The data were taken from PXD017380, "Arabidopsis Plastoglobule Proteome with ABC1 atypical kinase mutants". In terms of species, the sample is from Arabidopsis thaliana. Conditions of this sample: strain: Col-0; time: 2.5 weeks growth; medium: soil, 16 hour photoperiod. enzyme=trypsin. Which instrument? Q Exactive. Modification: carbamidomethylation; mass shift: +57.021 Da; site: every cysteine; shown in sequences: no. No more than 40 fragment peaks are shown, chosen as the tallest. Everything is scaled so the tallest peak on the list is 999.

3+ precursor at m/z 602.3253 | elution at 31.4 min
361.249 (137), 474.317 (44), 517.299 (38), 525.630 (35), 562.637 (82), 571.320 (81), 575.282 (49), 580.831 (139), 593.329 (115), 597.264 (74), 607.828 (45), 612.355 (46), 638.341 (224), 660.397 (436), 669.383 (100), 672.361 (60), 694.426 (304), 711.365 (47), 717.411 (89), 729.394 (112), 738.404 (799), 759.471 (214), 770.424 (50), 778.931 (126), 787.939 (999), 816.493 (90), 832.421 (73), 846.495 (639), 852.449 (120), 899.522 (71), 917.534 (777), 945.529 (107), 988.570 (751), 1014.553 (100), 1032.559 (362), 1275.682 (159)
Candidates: {"TEVSIDKSEVDKLVDK": "almost certain"}
PTMs: none
Molecular formula: C77H133N19O30
Error: +4.1 ppm
Bonds covered: 9 of 15
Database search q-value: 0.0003
Measured neutral mass: 1803.954 Da
Order not shown by the fragments: S4-I5, D11-K16
Peaks accounted for: 525.630: y14 3+, 580.831: y10 2+, 638.341: y11 2+, 717.411: y6, 729.394: y13-H2O 2+, 738.404: y13 2+, 778.931: y14-H2O 2+, 787.939: y14 2+, 816.493: y7, 852.449: y15 2+, 945.529: y8, 1014.553: y9-H2O, 1032.559: y9, 1275.682: y11